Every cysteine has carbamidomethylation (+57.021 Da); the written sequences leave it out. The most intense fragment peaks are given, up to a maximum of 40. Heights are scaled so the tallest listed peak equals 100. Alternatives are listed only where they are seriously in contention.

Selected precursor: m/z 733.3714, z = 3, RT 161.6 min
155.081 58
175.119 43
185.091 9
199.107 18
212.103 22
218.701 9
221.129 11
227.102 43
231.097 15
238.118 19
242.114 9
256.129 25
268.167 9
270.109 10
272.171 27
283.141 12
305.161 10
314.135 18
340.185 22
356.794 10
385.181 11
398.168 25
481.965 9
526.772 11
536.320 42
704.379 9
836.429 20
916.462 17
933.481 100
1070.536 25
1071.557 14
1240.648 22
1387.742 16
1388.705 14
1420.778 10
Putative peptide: PGTESPEIFGLHPNADITFR (90%)
PTMs: none; Chemical formula: C99H148N26O31; Theoretical neutral mass: 2197.0804 Da; Precursor mass error: +5.4 ppm; Share of listed intensity explained: 79%; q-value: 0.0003; Specificity: one end was not made by the enzyme
What each peak is:
ion	m/z
y8	933.481
b2	155.081
y1	175.119
internal PE	227.102
y4	536.320
internal PNAD	398.168
y9	1070.536
b3	256.129
internal PEI	340.185
internal PN	212.103
y11	1240.648
y7	836.429
b3-H2O	238.118
internal PE-CO	199.107
internal ESP	314.135
y8-NH3	916.462
internal TE	231.097
internal PNA	283.141
y9-H2O++	526.772
y2-NH3	305.161
y6-H2O	704.379
internal SP	185.091

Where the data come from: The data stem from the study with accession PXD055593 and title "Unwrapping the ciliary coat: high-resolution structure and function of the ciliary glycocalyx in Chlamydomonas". Species sampled: Chlamydomonas reinhardtii. Experimental condition: strain: M32; genotype: wild type; material: isolated cilia. The peptides come from proteins digested with trypsin. The instrument in this experiment was Q Exactive HF; ions were fragmented by HCD.